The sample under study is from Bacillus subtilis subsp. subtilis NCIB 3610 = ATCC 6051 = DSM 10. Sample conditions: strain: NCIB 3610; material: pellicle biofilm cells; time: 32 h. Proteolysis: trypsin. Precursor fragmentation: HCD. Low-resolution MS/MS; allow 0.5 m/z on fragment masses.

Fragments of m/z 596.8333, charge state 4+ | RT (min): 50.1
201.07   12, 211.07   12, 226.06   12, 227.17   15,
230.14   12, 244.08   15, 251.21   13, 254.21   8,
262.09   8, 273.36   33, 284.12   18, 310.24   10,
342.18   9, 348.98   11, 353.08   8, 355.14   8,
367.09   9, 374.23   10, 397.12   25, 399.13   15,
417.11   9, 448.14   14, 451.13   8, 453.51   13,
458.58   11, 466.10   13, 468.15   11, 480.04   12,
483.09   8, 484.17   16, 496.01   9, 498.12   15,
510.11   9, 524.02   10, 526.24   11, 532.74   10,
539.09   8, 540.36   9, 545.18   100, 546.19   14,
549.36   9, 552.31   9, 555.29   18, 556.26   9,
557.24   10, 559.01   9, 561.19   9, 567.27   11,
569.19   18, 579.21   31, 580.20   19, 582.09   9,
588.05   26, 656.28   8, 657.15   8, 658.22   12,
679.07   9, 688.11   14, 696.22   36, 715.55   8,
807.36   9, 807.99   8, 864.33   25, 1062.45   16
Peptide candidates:
#1 KTVIDVNFDKPVISGLIPGEDK | 0.99
Elemental formula: C108H178N26O34 | Monoisotopic mass: 2383.2999 Da | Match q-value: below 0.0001 | Neutral mass: 2383.304 Da | Residues whose order the peaks leave open: K1-T2, V3-D5, N7-V12, I13-G15, G19-E20, D21-K22
Ions assigned:
- 230.14: b2
- 244.08: y2-H2O
- 262.09: y2
- 273.36: y5(2+)
- 448.14: y4
- 545.18: y5
- 546.19: y5 iso1
- 557.24: b5
- 656.28: b6
- 658.22: y6
- 679.07: b12(2+)
- 807.36: b15(2+)
- 864.33: b16(2+)
- 1062.45: b20(2+)